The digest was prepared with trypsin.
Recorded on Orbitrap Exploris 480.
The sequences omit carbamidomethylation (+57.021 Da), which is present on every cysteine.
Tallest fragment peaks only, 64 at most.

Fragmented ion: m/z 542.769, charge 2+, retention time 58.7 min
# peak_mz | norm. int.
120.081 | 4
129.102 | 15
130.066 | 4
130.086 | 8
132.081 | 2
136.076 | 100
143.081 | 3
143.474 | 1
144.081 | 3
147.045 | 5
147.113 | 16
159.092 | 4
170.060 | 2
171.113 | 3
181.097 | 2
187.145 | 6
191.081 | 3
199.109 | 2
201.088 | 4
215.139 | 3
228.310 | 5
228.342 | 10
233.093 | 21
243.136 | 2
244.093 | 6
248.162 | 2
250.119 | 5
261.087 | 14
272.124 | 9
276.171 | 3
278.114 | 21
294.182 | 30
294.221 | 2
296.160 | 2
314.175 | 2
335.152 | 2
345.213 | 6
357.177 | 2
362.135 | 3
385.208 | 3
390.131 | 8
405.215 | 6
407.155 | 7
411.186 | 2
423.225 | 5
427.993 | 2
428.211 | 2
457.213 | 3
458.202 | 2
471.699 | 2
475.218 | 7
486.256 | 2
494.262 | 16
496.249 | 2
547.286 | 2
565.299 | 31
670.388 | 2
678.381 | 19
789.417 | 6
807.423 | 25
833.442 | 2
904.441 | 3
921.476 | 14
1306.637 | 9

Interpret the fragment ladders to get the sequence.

A neutral mass of 1083.523 Da follows from the precursor at m/z 542.769 with charge 2+.

The y series goes from the C-terminus, and its starting value is water plus a proton (19.018):
y1 147.113: +128.095 = K
y2 294.182: +147.069 = F
y3 423.225: +129.043 = E
y4 494.262: +71.037 = A
y5 565.299: +71.037 = A
y6 678.381: +113.082 = L/I
y7 807.423: +129.042 = E
y8 921.476: +114.053 = N
The whole peptide (MH+) lies 163.05 above the last y ion, matching Y

From the N-terminus, the b series, with one proton (1.007) as its origin:
b2 278.114: +277.107 = a gap consistent with N + Y
b3 407.155: +129.041 = E

Peptide matched to the spectrum: YNELAAEFK, computed mass 1083.524 Da. The ladders do not distinguish L from I.

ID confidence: 99%
Ion assignments: y_1 +K (147.11), y_2 +F (294.18), y_3 +E (423.23), y_4 +A (494.26), y_5 +A (565.30), y_6 +L (678.38), y_7 +E (807.42), y_8 +N (921.48), b_2 +YN (278.11), b_3 +E (407.16), y_1-H2O (129.10), y_1-NH3 (130.09), y_2-H2O (276.17), y_3-H2O (405.22), y_5-H2O (547.29), y_7-H2O (789.42), y_8-NH3 (904.44), b_2-NH3 (261.09), b_3-NH3 (390.13), a_2 (250.12), int. AA (143.08), int. AE (201.09), int. EL-CO (215.14), int. EL (243.14), int. NE (244.09), int. AAE (272.12), int. NEL (357.18), int. ELAA (385.21), immonium F (120.08), immonium Y (136.08)